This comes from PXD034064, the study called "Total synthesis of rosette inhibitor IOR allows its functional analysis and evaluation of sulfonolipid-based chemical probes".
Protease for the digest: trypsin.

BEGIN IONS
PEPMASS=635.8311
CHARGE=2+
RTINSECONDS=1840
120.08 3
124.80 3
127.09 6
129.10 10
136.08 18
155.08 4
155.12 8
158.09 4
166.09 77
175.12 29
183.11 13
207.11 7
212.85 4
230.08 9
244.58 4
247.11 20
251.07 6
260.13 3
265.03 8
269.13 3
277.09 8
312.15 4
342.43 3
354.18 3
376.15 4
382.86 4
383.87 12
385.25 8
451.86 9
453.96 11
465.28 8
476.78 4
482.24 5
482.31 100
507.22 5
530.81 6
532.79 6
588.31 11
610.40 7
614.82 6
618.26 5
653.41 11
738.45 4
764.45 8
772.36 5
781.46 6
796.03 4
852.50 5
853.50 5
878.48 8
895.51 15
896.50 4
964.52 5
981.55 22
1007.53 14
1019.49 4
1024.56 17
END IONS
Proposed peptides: {"VM[Oxidation]ENQK[Carbamyl]PPIR": "very likely"}
Chemical formula: C53H91N17O17S | Calculated monoisotopic mass: 1269.6500 Da | Share of listed intensity explained: 46% | Backbone bonds with an ion: 7 of 9 | Measured neutral mass: 1269.648 Da | Order not shown by the fragments: V1-M2, P8-I9
Peaks accounted for: 158.09 = y1-NH3 | 175.12 = y1 | 183.11 = b2-CH4SO | 247.11 = b2 | 277.09 = int M[Oxidation]E | 312.15 = b3-CH4SO | 376.15 = b3 | 385.25 = y3 | 465.28 = y4-NH3 | 482.31 = y4 | 618.26 = b5 | 653.41 = y5 | 764.45 = y6-NH3 | 781.46 = y6 | 878.48 = y7-NH3 | 895.51 = y7 | 1007.53 = y8-NH3 | 1024.56 = y8